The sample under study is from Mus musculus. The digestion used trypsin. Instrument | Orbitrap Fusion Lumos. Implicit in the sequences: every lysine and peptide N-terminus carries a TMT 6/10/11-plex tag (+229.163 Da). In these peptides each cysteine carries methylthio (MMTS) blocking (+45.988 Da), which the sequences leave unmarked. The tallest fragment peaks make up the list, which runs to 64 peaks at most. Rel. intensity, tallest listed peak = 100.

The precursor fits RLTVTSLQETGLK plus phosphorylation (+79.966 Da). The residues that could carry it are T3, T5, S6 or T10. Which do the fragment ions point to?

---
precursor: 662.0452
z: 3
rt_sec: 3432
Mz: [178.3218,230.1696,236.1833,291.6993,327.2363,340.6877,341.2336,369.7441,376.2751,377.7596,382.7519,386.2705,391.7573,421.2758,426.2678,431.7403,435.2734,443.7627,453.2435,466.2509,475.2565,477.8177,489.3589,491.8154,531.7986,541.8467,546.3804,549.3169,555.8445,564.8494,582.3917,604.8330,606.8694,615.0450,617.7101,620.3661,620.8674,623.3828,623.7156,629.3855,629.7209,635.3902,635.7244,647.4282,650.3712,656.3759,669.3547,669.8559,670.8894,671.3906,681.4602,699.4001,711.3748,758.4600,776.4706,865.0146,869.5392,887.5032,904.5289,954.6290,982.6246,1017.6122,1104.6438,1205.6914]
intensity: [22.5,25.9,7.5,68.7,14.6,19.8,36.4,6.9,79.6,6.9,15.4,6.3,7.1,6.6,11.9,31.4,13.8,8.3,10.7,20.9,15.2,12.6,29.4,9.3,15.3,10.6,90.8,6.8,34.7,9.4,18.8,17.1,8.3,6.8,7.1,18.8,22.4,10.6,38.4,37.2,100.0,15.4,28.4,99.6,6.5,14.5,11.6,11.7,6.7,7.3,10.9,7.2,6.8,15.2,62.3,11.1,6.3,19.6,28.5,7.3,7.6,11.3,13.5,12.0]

The modification is on T3: RLT(+79.97)VTSLQETGLK. A modification at T3 accounts for b3++ at 340.6877 and y9 at 1205.6914, whereas one at T5 does not. The site that agrees with b3++ at 340.6877, y8 at 1104.6438 and y9 at 1205.6914 is T3 and not S6. The modification must be on T3, not on T10, to fit y4 at 647.4282, y5 at 776.4706 and y6 at 904.5289.

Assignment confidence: 0.99
Peak annotations:
y4: 647.4282
y3: 546.3804
y1: 376.2751
b3-H3PO4++: 291.6993
y5: 776.4706
p-H3PO4+++: 629.3855
b4-H3PO4++: 341.2336
b8-H3PO4++: 555.8445
b5-H2O++: 431.7403
y2: 489.3589
y6: 904.5289
tag ion: 230.1696
b9-H3PO4++ isotope: 620.8674
b3++: 340.6877
y6-NH3: 887.5032
b3-H3PO4: 582.3917
b9-H3PO4++: 620.3661
b8++: 604.8330
b7-H2O++: 531.7986
y5-H2O: 758.4600
b6-H2O++: 475.2565
p-NH3+++: 656.3759
b6-H3PO4++: 435.2734
y8: 1104.6438
y9: 1205.6914
b9++ isotope: 669.8559
b9++: 669.3547
y7: 1017.6122
b4-H3PO4: 681.4602
b7-H3PO4++: 491.8154
y6-H2O++: 443.7627
b7-H3PO4: 982.6246
b10-H3PO4++ isotope: 671.3906
b11-H3PO4++: 699.4001
b5-H3PO4++: 391.7573
b10-H3PO4++: 670.8894
b6-H3PO4: 869.5392
b1: 386.2705